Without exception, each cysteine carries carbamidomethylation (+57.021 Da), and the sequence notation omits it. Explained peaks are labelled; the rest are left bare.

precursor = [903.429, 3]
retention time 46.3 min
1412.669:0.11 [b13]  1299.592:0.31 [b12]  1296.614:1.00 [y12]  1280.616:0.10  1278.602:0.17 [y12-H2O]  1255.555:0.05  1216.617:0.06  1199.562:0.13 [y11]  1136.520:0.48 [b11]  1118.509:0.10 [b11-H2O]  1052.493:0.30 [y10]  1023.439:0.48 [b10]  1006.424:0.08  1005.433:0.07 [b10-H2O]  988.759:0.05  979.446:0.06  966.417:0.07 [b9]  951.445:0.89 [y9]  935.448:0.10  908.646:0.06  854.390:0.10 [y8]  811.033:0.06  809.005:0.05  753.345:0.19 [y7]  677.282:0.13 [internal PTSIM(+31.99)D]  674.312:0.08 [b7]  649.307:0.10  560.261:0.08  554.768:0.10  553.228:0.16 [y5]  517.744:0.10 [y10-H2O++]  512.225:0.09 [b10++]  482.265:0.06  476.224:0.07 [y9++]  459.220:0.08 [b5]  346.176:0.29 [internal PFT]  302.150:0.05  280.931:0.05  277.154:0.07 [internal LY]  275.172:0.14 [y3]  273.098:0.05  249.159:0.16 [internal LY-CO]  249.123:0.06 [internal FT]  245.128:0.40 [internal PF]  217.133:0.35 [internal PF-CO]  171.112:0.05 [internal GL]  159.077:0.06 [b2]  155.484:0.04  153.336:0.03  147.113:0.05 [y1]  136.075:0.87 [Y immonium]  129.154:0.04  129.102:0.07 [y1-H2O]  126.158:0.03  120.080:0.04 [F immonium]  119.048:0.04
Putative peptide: ASDGKTNYEGLYIPFTPTSIM(+31.99)DGAK
Reliability: very likely, 90%
Alternative assignments: none close
Modified residues: dioxidation on M21
Elemental formula: C119H182N28O42S
Calculated monoisotopic mass: 2707.2687 Da
Backbone bonds with an ion: 16 of 24
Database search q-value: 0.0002
Residues the ladder does not order: A1-S2, D3-K5, T6-N7, Y8-E9, S19-I20, M21-D22, G23-A24

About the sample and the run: organism=Prevotella intermedia ATCC 25611 = DSM 20706. Conditions of this sample: strain: ATCC 25611; medium: brain-heart infusion and tryptic soy broth with hemin, vitamin K and cysteine; time: 24 h growth. Digestion: trypsin. Recorded on Orbitrap Fusion Lumos.